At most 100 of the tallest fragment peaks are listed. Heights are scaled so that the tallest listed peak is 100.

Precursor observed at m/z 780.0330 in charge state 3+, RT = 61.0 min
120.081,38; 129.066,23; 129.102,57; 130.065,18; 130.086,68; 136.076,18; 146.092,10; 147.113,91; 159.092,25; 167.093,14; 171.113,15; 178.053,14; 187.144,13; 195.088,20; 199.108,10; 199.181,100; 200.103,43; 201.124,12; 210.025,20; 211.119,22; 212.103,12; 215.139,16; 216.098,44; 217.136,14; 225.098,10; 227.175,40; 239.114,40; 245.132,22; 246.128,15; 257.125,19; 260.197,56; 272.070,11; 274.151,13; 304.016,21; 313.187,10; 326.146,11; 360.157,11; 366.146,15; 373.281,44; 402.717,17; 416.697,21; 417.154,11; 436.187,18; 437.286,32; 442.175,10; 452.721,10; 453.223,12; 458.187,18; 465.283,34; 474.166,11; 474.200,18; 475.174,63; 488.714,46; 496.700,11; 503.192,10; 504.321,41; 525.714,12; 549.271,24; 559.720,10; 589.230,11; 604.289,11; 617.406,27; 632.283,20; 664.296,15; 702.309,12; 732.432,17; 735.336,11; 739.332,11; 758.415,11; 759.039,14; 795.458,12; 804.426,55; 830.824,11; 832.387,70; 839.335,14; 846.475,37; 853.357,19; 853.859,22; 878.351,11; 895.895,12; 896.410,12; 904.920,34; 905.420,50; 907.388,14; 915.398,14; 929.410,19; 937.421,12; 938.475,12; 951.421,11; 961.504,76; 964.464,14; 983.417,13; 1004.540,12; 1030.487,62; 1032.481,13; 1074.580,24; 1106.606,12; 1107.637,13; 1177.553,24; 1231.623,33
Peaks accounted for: 120.081 -> imm F, 129.066 -> b2, 129.102 -> y1-H2O, 130.086 -> y1-NH3, 136.076 -> imm Y, 147.113 -> y1, 239.114 -> b3-H2O, 257.125 -> b3, 416.697 -> y7++, 417.154 -> b4, 436.187 -> y3, 549.271 -> y4, 632.283 -> PFSHY internal, 664.296 -> y5, 735.336 -> y6, 832.387 -> y7, 896.410 -> y15-NH3++, 904.920 -> y15++, 905.420 -> y15++ isotope, 1030.487 -> y9, 1032.481 -> y17-H2O++, 1177.553 -> y10
Assignment: GAQC(cam)LPFSHYFPTPADLC(cam)EK 90%
Formula: C105H152N26O31S2 | Monoisotopic mass: 2337.0558 Da | Precursor mass error: +9.1 ppm | Explained intensity: 31% | Cleavages seen: 12 of 19 | Observed mass: 2337.077 Da

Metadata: The sample was sourced from Homo sapiens. Single-cell label-free proteomics compared human oocytes at the germinal vesicle (immature) stage with metaphase II oocytes matured in vitro or in vivo, to describe protein changes during maturation and heterogeneity of in vitro matured oocytes. Several oocytes were often taken from the same donor. Conditions of this sample: material: oocyte (single cell); time: germinal vesicle stage; treatment: none (immature). Enzyme used for proteolysis: trypsin. Instrument: Q Exactive HF; fragmentation: HCD.